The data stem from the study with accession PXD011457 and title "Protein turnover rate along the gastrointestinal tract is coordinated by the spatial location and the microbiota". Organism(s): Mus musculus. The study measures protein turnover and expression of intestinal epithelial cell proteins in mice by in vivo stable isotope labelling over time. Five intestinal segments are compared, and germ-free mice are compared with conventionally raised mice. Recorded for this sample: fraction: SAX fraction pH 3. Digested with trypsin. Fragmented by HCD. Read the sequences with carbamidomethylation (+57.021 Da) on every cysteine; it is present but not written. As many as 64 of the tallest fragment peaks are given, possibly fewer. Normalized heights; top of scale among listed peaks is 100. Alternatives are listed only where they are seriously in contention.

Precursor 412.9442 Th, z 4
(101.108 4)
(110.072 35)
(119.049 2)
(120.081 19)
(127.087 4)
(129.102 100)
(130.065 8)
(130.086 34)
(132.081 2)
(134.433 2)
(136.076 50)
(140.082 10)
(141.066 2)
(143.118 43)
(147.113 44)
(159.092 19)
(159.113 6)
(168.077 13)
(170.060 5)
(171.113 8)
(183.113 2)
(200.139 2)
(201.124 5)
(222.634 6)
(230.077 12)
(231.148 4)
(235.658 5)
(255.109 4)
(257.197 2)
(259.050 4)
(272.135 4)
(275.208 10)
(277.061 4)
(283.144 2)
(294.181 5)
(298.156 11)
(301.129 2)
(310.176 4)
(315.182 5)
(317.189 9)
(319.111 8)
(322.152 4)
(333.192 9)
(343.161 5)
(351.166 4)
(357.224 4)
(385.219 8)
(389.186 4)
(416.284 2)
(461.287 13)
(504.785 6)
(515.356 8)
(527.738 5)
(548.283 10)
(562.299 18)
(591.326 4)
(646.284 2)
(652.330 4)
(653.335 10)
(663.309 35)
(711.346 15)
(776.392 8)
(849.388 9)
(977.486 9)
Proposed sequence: [Gln->pyro-Glu]-QGPGPSRDYNHYFK (low, 60%)
Measured neutral mass: 1647.748 Da
Fragment ions:
(101.108 4) imm K
(110.072 35) imm H
(119.049 2) ?
(120.081 19) imm F
(127.087 4) ?
(129.102 100) y1-H2O
(130.065 8) ?
(130.086 34) y1-NH3
(132.081 2) ?
(134.433 2) ?
(136.076 50) imm Y
(140.082 10) ?
(141.066 2) a2
(143.118 43) ?
(147.113 44) y1
(159.092 19) ?
(159.113 6) ?
(168.077 13) ?
(170.060 5) ?
(171.113 8) ?
(183.113 2) ?
(200.139 2) ?
(201.124 5) ?
(222.634 6) ?
(230.077 12) ?
(231.148 4) ?
(235.658 5) ?
(255.109 4) ?
(257.197 2) ?
(259.050 4) ?
(272.135 4) ?
(275.208 10) ?
(277.061 4) ?
(283.144 2) ?
(294.181 5) y2
(298.156 11) ?
(301.129 2) ?
(310.176 4) ?
(315.182 5) ?
(317.189 9) ?
(319.111 8) ?
(322.152 4) ?
(333.192 9) ?
(343.161 5) ?
(351.166 4) ?
(357.224 4) ?
(385.219 8) ?
(389.186 4) ?
(416.284 2) ?
(461.287 13) ?
(504.785 6) ?
(515.356 8) ?
(527.738 5) ?
(548.283 10) ?
(562.299 18) ?
(591.326 4) ?
(646.284 2) b7-NH3
(652.330 4) ?
(653.335 10) ?
(663.309 35) b7
(711.346 15) ?
(776.392 8) ?
(849.388 9) ?
(977.486 9) ?